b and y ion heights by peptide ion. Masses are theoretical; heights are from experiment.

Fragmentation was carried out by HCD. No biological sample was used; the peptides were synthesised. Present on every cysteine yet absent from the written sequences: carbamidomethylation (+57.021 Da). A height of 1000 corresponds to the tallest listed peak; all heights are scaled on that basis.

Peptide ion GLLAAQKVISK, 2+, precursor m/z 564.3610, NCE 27
147.113[131] y1, 171.113[246] b2, 234.145[418] y2, 284.197[497] b3, 341.716[8] b7^2,
347.229[154] y3, 351.729[8] y6^2, 355.234[185] b4, 387.248[73] y7^2, 391.250[7] b8^2,
422.766[394] y8^2, 426.271[82] b5, 446.297[93] y4, 447.792[6] b9^2, 479.308[1000] y9^2,
491.308[8] b10^2, 535.850[76] y10^2, 554.330[45] b6, 574.392[109] y5, 682.425[37] b7,
702.451[168] y6, 773.488[402] y7, 781.493[128] b8, 844.525[470] y8, 894.577[161] b9,
957.609[159] y9, 981.609[46] b10

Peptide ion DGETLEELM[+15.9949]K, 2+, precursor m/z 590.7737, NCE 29
147.113[196] y1, 173.056[484] b2, 294.148[340] y2, 302.098[538] b3, 389.704[42] y6^2,
403.146[252] b4, 407.232[228] y3, 440.228[15] y7^2, 516.230[40] b5, 536.275[384] y4,
645.273[15] b6, 665.317[997] y5, 774.315[11] b7, 778.401[690] y6, 879.449[1000] y7,
887.399[13] b8, 1008.492[60] y8

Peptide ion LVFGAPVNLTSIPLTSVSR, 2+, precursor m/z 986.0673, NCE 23
175.119[23] y1, 213.160[45] b2, 262.151[64] y2, 360.228[22] b3, 361.219[43] y3,
417.250[45] b4, 448.251[74] y4, 488.287[434] b5, 549.299[55] y5, 585.340[25] b6,
662.383[14] y6, 684.408[93] b7, 742.428[542] y14^2, 759.436[1000] y7, 777.946[81] y15^2,
798.451[59] b8, 806.457[97] y16^2, 872.520[127] y8, 879.991[420] y17^2, 911.535[142] b9,
929.525[9] y18^2, 959.552[191] y9, 1012.583[70] b10, 1060.600[276] y10, 1099.615[45] b11,
1173.684[78] y11, 1212.699[211] b12, 1287.727[121] y12, 1386.795[21] y13, 1422.836[6] b14,
1483.848[457] y14, 1523.883[7] b15, 1554.885[8] y15, 1611.906[15] y16

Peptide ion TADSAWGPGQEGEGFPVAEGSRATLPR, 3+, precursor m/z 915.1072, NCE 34
173.092[117] b2, 175.119[146] y1, 272.172[125] y2, 288.119[113] b3, 375.151[41] b4,
429.251[74] y8^2, 446.188[146] b5, 529.291[36] y10^2, 578.825[28] y11^2, 627.352[235] y12^2,
632.267[60] b6, 689.289[83] b7, 700.886[64] y13^2, 729.397[385] y14^2, 793.918[103] y15^2,
822.429[490] y16^2, 857.495[65] y8, 886.950[311] y17^2, 950.979[72] y18^2, 979.490[191] y19^2,
1028.016[697] y20^2, 1056.527[1000] y21^2, 1149.567[249] y22^2, 1185.085[65] y23^2, 1228.601[37] y24^2,
1253.696[51] y12

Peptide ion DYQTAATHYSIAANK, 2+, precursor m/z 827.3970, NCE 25
147.113[222] y1, 261.156[550] y2, 279.098[293] b2, 332.193[434] y3, 403.230[558] y4,
407.156[408] b3, 452.238[27] y8^2, 502.762[25] y9^2, 508.204[382] b4, 516.314[149] y5,
538.280[67] y10^2, 569.744[15] b10^2, 573.799[146] y11^2, 579.241[209] b5, 603.346[354] y6,
624.323[496] y12^2, 650.278[218] b6, 661.804[89] b12^2, 688.352[803] y13^2, 697.323[74] b13^2,
751.326[127] b7, 754.344[20] b14^2, 766.409[390] y7, 769.884[682] y14^2, 888.385[167] b8,
903.468[611] y8, 1004.516[778] y9, 1051.448[287] b9, 1075.553[1000] y10, 1138.480[187] b10,
1146.590[669] y11, 1247.638[756] y12, 1251.564[293] b11, 1322.601[412] b12, 1375.696[91] y13,
1393.638[427] b13, 1507.681[189] b14

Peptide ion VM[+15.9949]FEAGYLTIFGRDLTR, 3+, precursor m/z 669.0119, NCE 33
175.119[111] y1, 247.111[319] b2, 276.167[14] y2, 359.204[5] y6^2, 389.251[166] y3,
394.180[48] b3, 432.738[13] y7^2, 489.280[14] y8^2, 504.278[17] y4, 523.222[18] b4,
539.804[38] y9^2, 594.259[2] b5, 596.346[48] y10^2, 651.281[5] b6, 677.878[55] y11^2,
706.388[257] y12^2, 717.400[9] y6, 741.907[466] y13^2, 806.428[364] y14^2, 864.469[12] y7,
879.962[1000] y15^2, 953.480[37] y16^2, 977.553[5] y8, 1078.600[7] y9, 1191.684[5] y10

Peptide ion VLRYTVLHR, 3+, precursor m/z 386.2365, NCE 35
156.593[88] y2^2, 175.119[1000] y1, 213.135[91] y3^2, 213.160[40] b2, 262.669[18] y4^2,
312.178[666] y2, 317.190[25] b5^2, 369.261[133] b3, 425.262[913] y3, 472.775[220] y7^2,
524.330[195] y4, 529.317[953] y8^2, 532.324[72] b4, 625.378[70] y5, 633.372[401] b5,
732.440[152] b6, 788.441[113] y6, 845.524[23] b7

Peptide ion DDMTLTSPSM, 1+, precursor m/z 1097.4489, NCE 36
150.058[36] y1, 231.061[138] b2, 237.090[232] y2, 334.143[1000] y3, 362.102[293] b3,
421.175[292] y4, 463.149[478] b4, 522.223[16] y5, 576.233[67] b5, 635.307[11] y6,
677.281[47] b6, 764.313[19] b7

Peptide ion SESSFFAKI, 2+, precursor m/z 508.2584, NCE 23
132.102[86] y1, 217.082[698] b2, 260.197[101] y2, 304.114[84] b3, 313.189[4] y5^2,
331.234[63] y3, 391.146[12] b4, 400.221[26] y7^2, 442.711[40] b8^2, 464.742[17] y8^2,
478.302[108] y4, 538.214[15] b5, 625.371[99] y5, 685.283[14] b6, 712.403[140] y6,
756.320[47] b7, 799.435[1000] y7, 884.415[54] b8, 928.477[16] y8